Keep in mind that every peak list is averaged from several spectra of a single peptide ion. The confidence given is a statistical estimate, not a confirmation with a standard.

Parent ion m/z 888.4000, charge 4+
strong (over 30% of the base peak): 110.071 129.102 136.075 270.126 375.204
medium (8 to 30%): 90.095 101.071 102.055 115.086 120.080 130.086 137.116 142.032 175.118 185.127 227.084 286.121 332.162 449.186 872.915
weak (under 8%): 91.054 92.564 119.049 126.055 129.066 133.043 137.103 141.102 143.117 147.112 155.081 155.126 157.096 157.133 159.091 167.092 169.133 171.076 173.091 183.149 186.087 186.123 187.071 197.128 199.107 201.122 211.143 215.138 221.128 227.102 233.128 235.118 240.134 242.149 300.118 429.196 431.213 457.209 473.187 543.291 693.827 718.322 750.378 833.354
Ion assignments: 175.12 -> y1 +R; 718.32 -> y5; 833.35 -> y6 +D; 872.92 -> y14^2; 375.20 -> b3 +LFN; 473.19 -> internal LEN(deam)N(deam); 101.07 -> immonium Q; 102.06 -> immonium E; 110.07 -> immonium H; 120.08 -> immonium F; 136.08 -> immonium Y
Best hit: LFNHLEN(deam)N(deam)QSQSN(deam)GGYPPYNVELVDENHYR - 15%; LFN(deam)HLEN(deam)NQSQSN(deam)GGYPPYNVELVDENHYR - 15%; LFN(deam)HLENN(deam)QSQSN(deam)GGYPPYNVELVDENHYR - 15%

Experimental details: Sample organism: Escherichia coli. The peptide ions were fragmented by HCD.